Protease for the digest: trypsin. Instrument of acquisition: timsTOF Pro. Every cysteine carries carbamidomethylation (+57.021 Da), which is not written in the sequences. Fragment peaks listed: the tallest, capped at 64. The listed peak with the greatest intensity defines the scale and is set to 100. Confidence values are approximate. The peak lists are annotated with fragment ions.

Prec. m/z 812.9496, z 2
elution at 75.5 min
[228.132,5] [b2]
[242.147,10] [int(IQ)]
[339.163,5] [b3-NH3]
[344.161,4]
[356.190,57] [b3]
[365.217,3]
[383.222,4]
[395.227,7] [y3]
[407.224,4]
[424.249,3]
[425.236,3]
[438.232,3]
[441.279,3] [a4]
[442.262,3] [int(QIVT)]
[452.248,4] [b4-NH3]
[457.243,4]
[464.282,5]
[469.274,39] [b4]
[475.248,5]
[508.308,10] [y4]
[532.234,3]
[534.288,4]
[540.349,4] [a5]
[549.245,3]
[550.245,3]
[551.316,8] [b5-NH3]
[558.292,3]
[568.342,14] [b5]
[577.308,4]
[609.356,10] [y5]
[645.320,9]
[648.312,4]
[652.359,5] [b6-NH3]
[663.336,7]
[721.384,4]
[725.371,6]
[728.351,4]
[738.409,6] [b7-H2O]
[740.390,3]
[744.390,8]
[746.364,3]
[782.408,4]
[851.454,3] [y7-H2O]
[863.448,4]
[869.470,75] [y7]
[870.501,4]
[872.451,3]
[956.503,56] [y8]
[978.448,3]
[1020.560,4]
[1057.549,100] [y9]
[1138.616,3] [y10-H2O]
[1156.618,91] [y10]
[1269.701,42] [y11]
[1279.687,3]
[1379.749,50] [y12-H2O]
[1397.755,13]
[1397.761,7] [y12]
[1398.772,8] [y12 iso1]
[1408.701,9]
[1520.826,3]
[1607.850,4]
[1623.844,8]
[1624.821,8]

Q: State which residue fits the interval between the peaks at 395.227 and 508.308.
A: Gap 113.081: leucine or isoleucine (L/I), residue mass 113.084.

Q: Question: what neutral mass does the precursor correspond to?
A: 1623.885 Da = 2 × (m/z − 1.00728).

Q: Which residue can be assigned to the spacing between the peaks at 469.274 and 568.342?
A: They sit 99.068 apart, and that matches valine (V) (residue mass 99.068).

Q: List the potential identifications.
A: NIQIVTSPYTITFK, almost certain

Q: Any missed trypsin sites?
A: None were missed.

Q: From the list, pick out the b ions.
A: b2, b3, b4 and b5.

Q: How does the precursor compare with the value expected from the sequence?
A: The calculated m/z comes out at 812.9509, for an error of -1.6 ppm.

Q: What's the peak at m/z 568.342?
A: You are looking at b5 at m/z 568.342, which corresponds to the first 5 residues (NIQIV), charge 1+.